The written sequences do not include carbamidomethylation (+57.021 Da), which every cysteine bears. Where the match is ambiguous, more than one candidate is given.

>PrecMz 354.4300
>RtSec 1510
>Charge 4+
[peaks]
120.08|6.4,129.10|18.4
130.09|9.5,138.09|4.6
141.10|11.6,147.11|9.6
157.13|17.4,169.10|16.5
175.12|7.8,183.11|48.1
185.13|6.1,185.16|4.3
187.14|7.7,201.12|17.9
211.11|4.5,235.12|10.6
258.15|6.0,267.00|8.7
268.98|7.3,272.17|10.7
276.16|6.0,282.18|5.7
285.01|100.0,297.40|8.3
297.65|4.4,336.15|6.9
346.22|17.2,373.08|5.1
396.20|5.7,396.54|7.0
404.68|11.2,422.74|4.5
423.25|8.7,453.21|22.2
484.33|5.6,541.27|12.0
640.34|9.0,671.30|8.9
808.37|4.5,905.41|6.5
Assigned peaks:
  453.21 y7(2+)
  129.10 y1-H2O
  201.12 a2
  404.68 y6(2+)
  147.11 y1
  130.09 y1-NH3
  671.30 y5
  297.40 y10(4+)
  396.54 y10(3+) iso1
  336.15 y5(2+)
  905.41 y7
  258.15 y2-H2O
  276.16 y2
  396.20 y10(3+)
  282.18 int(PAL)
  808.37 y6
  211.11 b2-H2O
  297.65 y10(4+) iso1
Call: EVPALPHHEEEK, high
Theoretical neutral mass: 1413.6888 Da
Mass error: +1.4 ppm
Share of listed intensity explained: 33%
Bonds covered: 6 of 11
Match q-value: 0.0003

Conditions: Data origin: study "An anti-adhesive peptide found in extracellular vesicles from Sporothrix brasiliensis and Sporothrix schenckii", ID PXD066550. Material from Sporothrix sp. was analysed. The sample was digested using trypsin. Fragmentation was carried out by HCD, with Orbitrap Exploris 480 as the instrument.